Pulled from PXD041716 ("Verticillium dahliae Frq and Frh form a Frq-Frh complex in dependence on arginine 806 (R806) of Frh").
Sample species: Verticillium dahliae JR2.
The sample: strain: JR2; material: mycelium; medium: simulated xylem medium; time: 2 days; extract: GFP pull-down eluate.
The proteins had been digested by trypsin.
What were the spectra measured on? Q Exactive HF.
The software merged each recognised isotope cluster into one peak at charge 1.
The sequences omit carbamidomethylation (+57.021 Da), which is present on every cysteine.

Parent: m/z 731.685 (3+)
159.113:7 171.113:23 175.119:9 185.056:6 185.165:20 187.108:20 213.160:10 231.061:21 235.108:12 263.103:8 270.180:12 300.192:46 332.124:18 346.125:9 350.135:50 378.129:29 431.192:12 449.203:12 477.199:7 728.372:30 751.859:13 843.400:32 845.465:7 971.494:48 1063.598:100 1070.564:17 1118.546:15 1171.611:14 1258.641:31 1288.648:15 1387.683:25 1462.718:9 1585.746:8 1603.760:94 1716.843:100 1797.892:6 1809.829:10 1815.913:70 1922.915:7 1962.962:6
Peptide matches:
  DN[+0.9840]FVITDESTVKDYYNIR, probability 98%
Mods: deamidation on N2; Formula: C97H145N23O35; Intensity explained: 68%; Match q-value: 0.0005; Observed mass: 2192.033 Da; Residues the ladder does not order: D1-N2, Y14-I17
Annotation:
  175.119 y1+
  185.165 int(VI-CO)
  213.160 int(VI)
  231.061 b2+
  235.108 int(N[+0.9840]F-CO)
  263.103 int(N[+0.9840]F)
  346.125 int(TDE)
  350.135 a3+
  378.129 b3+
  449.203 a4+
  477.199 b4+
  728.372 y5+
  751.859 y12++
  843.400 y6+
  971.494 y7+
  1070.564 y8+
  1171.611 y9+
  1258.641 y10+
  1387.683 y11+
  1585.746 y13-H2O+
  1603.760 y13+
  1716.843 y14+
  1797.892 y15-H2O+
  1815.913 y15+